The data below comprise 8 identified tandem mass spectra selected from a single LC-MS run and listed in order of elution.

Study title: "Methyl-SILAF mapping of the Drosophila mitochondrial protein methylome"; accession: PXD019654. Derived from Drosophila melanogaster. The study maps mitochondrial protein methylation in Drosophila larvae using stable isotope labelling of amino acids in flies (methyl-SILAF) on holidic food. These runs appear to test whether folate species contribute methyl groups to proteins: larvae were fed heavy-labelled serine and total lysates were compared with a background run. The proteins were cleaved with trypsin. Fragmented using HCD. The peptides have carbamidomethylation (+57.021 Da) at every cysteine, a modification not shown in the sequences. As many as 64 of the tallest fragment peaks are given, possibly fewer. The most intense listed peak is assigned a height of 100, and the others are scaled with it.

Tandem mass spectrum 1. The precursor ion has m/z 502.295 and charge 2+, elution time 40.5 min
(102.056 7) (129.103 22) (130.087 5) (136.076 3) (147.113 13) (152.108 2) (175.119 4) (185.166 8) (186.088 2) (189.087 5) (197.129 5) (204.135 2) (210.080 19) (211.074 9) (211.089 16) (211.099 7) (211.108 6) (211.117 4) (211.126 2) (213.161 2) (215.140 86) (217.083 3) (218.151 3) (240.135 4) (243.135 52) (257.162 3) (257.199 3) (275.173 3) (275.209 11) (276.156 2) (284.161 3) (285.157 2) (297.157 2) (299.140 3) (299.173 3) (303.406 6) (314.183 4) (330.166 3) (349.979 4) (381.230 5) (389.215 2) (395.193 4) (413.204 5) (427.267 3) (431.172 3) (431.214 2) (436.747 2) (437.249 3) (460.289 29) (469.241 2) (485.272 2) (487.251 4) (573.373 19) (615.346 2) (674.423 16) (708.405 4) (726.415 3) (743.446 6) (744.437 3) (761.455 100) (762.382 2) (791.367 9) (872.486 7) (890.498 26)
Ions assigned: 147.113 y1 +K, 275.209 y2 +K, 460.289 y4 +GQ, 573.373 y5 +I, 674.423 y6 +T, 761.455 y7 +S, 381.230 y7²⁺, 890.498 y8 +E, 243.135 b2 +LE, 330.166 b3 +S, 431.214 b4 +T, 129.103 y1-H2O, 130.087 y1-NH3, 257.199 y2-H2O, 743.446 y7-H2O, 872.486 y8-H2O, 436.747 y8-H2O²⁺, 413.204 b4-H2O, 215.140 a2, 186.088 internal-GQ, 189.087 internal-ST, 217.083 internal-ES, 257.162 internal-QK, 299.173 internal-IGQ, 314.183 internal-GQK, 427.267 internal-IGQK, 102.056 imm E
Peptide call: LESTIGQKK
Posterior probability: 99%
Explained intensity: 73% | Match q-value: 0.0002 | Source protein: 26-29kD-proteinase (CtsK1, Q9V3U6)

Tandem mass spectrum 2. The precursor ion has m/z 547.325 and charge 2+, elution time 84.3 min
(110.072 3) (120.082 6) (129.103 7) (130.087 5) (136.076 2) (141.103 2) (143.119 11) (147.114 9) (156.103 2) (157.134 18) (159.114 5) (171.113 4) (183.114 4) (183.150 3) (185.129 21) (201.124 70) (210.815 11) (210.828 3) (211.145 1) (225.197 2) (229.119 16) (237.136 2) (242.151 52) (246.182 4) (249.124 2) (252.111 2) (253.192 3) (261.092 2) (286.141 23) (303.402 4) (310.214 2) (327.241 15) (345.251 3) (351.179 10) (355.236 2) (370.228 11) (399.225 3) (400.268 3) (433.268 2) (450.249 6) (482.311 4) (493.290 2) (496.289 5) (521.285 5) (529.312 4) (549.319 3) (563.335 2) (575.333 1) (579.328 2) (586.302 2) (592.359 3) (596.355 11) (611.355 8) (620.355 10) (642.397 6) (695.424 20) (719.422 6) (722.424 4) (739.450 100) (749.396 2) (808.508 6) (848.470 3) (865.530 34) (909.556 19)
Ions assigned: 147.114 y1 +K, 246.182 y2 +V, 345.251 y3 +V, 482.311 y4 +H, 596.355 y5 +N, 695.424 y6 +V, 808.508 y7 +L, 865.530 y8 +G, 433.268 y8²⁺, 229.119 b2 +DL, 286.141 b3 +G, 399.225 b4 +L, 749.396 b7 +VNH, 848.470 b8 +V, 129.103 y1-H2O, 130.087 y1-NH3, 327.241 y3-H2O, 579.328 y5-NH3, 201.124 a2, 351.179 internal-VNH, 450.249 internal-VNHV, 110.072 imm H
Peptide call: DLGLVNHVVK
Posterior probability: 99%
Explained intensity: 42% | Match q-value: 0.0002 | Source protein: SD19268p (Dmel\CG8778, A1Z934)
Probably mixed in: ALGLPIERPK (2+, m/z 547.34): 185.129 b2, 242.151 b3, 355.236 b4, 400.268 y3, 529.312 y4, 642.397 y5, 739.450 y6, 909.556 y8

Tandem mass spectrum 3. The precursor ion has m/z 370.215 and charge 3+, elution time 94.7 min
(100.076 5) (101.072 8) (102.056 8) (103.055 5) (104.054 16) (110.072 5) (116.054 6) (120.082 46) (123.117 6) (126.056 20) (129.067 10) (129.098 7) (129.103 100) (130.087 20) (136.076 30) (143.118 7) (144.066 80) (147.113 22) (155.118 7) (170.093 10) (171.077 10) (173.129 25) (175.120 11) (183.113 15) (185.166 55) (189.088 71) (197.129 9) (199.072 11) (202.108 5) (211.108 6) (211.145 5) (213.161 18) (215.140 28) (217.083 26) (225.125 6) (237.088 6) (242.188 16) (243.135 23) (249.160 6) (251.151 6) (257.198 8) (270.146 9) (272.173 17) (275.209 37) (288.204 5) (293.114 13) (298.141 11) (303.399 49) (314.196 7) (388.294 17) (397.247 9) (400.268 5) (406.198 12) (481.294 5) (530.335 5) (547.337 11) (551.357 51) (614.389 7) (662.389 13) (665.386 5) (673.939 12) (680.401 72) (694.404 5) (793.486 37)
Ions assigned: 147.113 y1 +K, 275.209 y2 +K, 388.294 y3 +L, 551.357 y4 +Y, 680.401 y5 +E, 793.486 y6 +L, 397.247 y6²⁺, 217.083 b2 +DT, 129.103 y1-H2O, 130.087 y1-NH3, 257.198 y2-H2O, 662.389 y5-H2O, 199.072 b2-H2O, 298.141 b3-H2O, 189.088 a2, 406.198 internal-LEY, 102.056 imm E, 136.076 imm Y
Peptide call: DTVLEYLKK
Posterior probability: 99%
Explained intensity: 46% | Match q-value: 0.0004 | Source protein: Single-stranded DNA-binding protein, mitochondrial (mtSSB, P54622)

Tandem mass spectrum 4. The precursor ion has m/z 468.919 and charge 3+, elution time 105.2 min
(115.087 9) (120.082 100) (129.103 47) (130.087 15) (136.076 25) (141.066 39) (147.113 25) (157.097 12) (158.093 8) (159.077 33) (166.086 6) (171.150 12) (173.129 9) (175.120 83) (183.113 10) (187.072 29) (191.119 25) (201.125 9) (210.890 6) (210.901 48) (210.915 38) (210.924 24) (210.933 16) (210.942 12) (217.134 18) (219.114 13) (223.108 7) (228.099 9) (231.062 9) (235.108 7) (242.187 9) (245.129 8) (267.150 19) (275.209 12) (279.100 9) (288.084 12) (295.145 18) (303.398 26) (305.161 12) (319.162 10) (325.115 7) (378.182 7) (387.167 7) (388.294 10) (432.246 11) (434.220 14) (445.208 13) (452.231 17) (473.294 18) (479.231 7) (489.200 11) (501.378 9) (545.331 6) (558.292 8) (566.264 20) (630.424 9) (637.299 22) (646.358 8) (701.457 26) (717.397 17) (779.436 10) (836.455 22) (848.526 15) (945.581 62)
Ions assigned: 147.113 y1 +K, 275.209 y2 +K, 388.294 y3 +L, 501.378 y4 +I, 630.424 y5 +E, 701.457 y6 +A, 848.526 y7 +F, 945.581 y8 +P, 473.294 y8²⁺, 187.072 b2 +AD, 129.103 y1-H2O, 130.087 y1-NH3, 159.077 a2, 288.084 internal-DDG, 445.208 internal-PFAE, 558.292 internal-PFAEI, 120.082 imm F
Peptide call: ADDGTPFAEILKK
Posterior probability: 99%
Explained intensity: 37% | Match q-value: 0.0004

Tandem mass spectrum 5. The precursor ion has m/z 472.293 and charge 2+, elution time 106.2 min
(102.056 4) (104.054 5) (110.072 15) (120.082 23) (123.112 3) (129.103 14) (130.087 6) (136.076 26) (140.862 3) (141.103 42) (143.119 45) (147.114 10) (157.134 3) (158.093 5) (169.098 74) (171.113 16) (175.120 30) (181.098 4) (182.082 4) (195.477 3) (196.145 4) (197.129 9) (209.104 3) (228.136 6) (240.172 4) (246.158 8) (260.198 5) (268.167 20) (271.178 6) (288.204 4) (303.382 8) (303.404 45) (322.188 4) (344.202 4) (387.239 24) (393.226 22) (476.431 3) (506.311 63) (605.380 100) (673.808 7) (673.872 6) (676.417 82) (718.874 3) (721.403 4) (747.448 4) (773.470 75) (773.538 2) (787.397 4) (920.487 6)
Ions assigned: 175.120 y1 +R, 322.188 y2 +F, 393.226 y3 +A, 506.311 y4 +L, 605.380 y5 +V, 676.417 y6 +A, 773.470 y7 +P, 387.239 y7²⁺, 171.113 b2 +AV, 268.167 b3 +P, 158.093 y1-NH3, 143.119 a2, 240.172 a3, 141.103 internal-PA-CO, 169.098 internal-PA, 197.129 internal-VP, 120.082 imm F
Peptide call: AVPAVLAFR
Posterior probability: 99%
Explained intensity: 73% | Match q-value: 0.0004 | Source protein: EG:132E8.3 protein (Dmel\CG3719, O76877)

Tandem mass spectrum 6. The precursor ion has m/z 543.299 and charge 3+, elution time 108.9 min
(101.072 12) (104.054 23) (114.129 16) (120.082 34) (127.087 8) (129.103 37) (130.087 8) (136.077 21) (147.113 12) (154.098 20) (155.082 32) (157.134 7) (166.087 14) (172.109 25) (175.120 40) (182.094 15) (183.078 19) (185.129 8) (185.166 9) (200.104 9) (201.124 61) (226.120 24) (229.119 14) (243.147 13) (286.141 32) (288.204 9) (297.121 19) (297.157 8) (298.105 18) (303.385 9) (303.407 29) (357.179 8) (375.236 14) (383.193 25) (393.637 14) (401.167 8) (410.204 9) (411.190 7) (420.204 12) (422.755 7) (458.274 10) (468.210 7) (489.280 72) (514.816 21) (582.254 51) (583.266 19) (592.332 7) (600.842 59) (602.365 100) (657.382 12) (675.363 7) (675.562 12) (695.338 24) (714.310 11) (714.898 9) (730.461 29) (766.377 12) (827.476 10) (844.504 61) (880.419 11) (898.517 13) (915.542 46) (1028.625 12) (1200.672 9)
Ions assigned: 175.120 y1 +R, 288.204 y2 +I, 375.236 y3 +S, 489.280 y4 +N, 602.365 y5 +L, 730.461 y6 +K, 844.504 y7 +N, 422.755 y7²⁺, 915.542 y8 +A, 458.274 y8²⁺, 1028.625 y9 +L, 514.816 y9²⁺, 1200.672 y11 +GD, 600.842 y11²⁺, 657.382 y12²⁺ +I, 714.898 y13²⁺ +D, 200.104 b2 +QA, 827.476 y7-NH3, 898.517 y8-NH3, 592.332 y11-NH3²⁺, 182.094 b2-H2O, 183.078 b2-NH3, 297.121 b3-H2O, 298.105 b3-NH3, 410.204 b4-H2O, 411.190 b4-NH3, 468.210 b5-NH3, 582.254 b6-H2O, 695.338 b7-H2O, 766.377 b8-H2O, 880.419 b9-H2O, 101.072 a1, 172.109 a2, 157.134 internal-LA-CO, 185.129 internal-LA, 201.124 internal-SI, 229.119 internal-DI, 243.147 internal-NK, 286.141 internal-DIG, 357.179 internal-ADIG, 401.167 internal-DIGD
Peptide call: QADIGDLANKLNSIR
Posterior probability: 99%
Explained intensity: 70% | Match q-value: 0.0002

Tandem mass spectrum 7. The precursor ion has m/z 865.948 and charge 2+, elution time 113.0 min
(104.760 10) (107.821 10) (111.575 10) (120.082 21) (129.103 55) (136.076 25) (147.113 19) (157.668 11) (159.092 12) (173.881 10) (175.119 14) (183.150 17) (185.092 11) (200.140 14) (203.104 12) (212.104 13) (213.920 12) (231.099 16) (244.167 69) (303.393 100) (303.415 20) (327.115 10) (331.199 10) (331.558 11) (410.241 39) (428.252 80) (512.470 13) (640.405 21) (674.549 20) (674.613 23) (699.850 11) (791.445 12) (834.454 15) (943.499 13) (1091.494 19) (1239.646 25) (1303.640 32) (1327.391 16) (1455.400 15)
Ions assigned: 147.113 y1 +K, 244.167 y2 +P, 331.199 y3 +S, 428.252 y4 +P, 640.405 y6 +LV, 943.499 y9 +GMD, 1091.494 b10, 1303.640 b12 +LV, 129.103 y1-H2O, 410.241 y4-H2O, 1239.646 b12-CH4SO
Peptide call: KGM[Oxidation]NDLLGMDLVPSPK
Posterior probability: 85%
Other candidates: anything else 15%
Explained intensity: 44% | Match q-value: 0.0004 | Source protein: Cytochrome c oxidase subunit 5A, mitochondrial (COX5A, Q94514)

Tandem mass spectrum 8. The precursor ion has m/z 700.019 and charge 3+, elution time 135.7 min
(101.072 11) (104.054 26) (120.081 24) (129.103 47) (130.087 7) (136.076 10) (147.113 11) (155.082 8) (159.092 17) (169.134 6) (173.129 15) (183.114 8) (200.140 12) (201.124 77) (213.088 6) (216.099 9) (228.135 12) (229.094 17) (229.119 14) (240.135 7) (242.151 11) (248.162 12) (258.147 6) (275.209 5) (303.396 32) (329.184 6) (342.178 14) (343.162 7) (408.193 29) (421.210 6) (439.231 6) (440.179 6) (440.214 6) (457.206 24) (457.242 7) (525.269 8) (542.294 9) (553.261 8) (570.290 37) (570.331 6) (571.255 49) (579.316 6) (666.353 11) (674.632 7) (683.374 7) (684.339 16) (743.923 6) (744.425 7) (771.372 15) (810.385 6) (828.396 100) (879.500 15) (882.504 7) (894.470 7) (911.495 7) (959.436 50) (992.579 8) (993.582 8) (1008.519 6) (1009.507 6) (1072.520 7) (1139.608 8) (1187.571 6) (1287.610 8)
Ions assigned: 147.113 y1 +K, 248.162 y2 +T, 408.193 y3 +C, 571.255 y4 +Y, 684.339 y5 +I, 771.372 y6 +S, 828.396 y7 +G, 959.436 y8 +M, 1072.520 y9 +L, 1287.610 y11 +TN, 229.119 b2 +DI, 343.162 b3 +N, 457.206 b4 +N, 570.290 b5 +I, 683.374 b6 +L, 1139.608 b10, 129.103 y1-H2O, 130.087 y1-NH3, 810.385 y7-H2O, 440.179 b4-NH3, 553.261 b5-NH3, 666.353 b6-NH3, 894.470 b8-H2O, 1008.519 b9-H2O, 1009.507 b9-NH3, 201.124 a2, 542.294 a5, 200.140 internal-IN-CO, 216.099 internal-TN, 228.135 internal-IN, 229.094 internal-NN, 240.135 internal-GSI-H2O, 242.151 internal-LQ, 258.147 internal-GSI, 329.184 internal-TNL, 342.178 internal-INN, 421.210 internal-GSIY, 457.242 internal-LQTN, 101.072 imm Q, 104.054 imm M, 136.076 imm Y
Peptide call: DINNILQTNLMGSIYCTK
Posterior probability: 99%
Explained intensity: 77% | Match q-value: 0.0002